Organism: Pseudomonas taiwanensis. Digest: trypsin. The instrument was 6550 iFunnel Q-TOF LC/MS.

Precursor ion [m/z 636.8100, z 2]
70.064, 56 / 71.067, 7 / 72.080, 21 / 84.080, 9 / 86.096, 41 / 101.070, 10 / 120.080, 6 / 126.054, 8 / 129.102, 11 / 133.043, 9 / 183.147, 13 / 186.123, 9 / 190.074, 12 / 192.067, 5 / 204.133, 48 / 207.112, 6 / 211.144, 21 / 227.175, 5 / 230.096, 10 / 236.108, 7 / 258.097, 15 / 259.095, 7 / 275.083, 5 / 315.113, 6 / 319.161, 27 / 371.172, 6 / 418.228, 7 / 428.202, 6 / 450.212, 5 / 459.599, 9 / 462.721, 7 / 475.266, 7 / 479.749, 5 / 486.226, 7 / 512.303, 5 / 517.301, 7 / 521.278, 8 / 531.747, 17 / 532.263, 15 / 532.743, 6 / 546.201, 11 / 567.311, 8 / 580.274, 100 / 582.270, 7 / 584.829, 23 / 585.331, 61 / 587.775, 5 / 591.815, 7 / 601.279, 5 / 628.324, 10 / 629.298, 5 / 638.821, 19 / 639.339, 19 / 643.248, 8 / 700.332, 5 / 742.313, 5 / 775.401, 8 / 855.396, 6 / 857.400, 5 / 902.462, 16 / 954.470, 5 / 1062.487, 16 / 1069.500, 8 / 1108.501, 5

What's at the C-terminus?
That is lysine (K).

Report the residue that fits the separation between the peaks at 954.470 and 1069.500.
The residue matching the gap of 115.030 is aspartate (D), residue mass 115.027.

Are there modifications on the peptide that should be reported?
Yes; carbamidomethylation on C3.

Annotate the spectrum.
- immonium P, 70.064
- immonium P isotope, 71.067
- immonium V, 72.080
- immonium K-NH3, 84.080
- immonium L/I, 86.096
- immonium Q, 101.070
- y1-H2O, 129.102
- immonium C(cam), 133.043
- a2, 183.147
- y2-H2O, 186.123
- y2, 204.133
- b2, 211.144
- internal PC(cam)G, 315.113
- y3, 319.161
- b3, 371.172
- y4, 418.228
- b4, 428.202
- y5, 517.301
- y10++, 531.747
- y11++, 580.274
- y6-NH3, 628.324
- internal PC(cam)GAEQ, 643.248
- b8, 855.396
- y9, 902.462
- b9, 954.470
- y10, 1062.487
- b10, 1069.500
- b11-H2O, 1108.501

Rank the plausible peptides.
LPC(cam)GAEQVVDGK (prob. 99%)

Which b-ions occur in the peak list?
b2, b3, b4, b8, b9 and b10.

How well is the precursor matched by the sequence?
Computed m/z 636.8163, giving -9.8 ppm error.